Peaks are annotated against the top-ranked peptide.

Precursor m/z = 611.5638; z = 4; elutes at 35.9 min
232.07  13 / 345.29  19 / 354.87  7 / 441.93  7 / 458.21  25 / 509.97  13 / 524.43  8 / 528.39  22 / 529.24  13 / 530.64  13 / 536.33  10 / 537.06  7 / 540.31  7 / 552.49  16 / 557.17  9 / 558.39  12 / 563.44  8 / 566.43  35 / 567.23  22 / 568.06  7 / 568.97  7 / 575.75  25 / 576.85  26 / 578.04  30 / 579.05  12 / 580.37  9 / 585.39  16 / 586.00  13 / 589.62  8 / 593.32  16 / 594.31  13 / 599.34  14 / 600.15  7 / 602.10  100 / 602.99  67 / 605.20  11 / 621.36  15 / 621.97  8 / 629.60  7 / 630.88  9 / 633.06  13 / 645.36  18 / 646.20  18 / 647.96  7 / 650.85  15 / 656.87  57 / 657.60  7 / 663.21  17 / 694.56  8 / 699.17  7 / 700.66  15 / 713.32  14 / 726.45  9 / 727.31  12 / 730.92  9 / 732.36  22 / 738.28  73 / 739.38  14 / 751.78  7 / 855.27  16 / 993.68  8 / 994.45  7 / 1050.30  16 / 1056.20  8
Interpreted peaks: 232.07: y2 +GR | 345.29: y3 +L | 458.21: y4 +I | 578.04: y12^2+ | 621.36: y13^2+ +S | 656.87: y14^2+ +A | 713.32: y15^2+ +L | 540.31: b5 | 855.27: b8 +SEV | 509.97: b9^2+ +Y | 566.43: b10^2+ +L | 602.10: b11^2+ +A | 645.36: b12^2+ +S | 993.68: b20^2+ | 647.96: y14-18^2+ | 738.28: b7-18 | 739.38: b7-18 isotope
Interpretation: MGHVDSEVYLASPEVAAASAILGR
How sure: probable, 90%
Also possible: -
Formula: C106H171N29O35S
Matched intensity: 43%
Cleavages seen: 9 of 23

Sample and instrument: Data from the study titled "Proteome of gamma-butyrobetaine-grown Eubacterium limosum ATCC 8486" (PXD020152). Sample: Eubacterium limosum. Conditions of this sample: strain: ATCC 8486; genome: CP019962.1; material: cells; treatment: gamma-butyrobetaine as growth substrate; dose: 50 mM; medium: defined anaerobic low salt medium. Enzymatic digestion was performed using trypsin. For these measurements the instrument was Orbitrap Fusion. The fragment scans are low resolution (about ±0.5 m/z).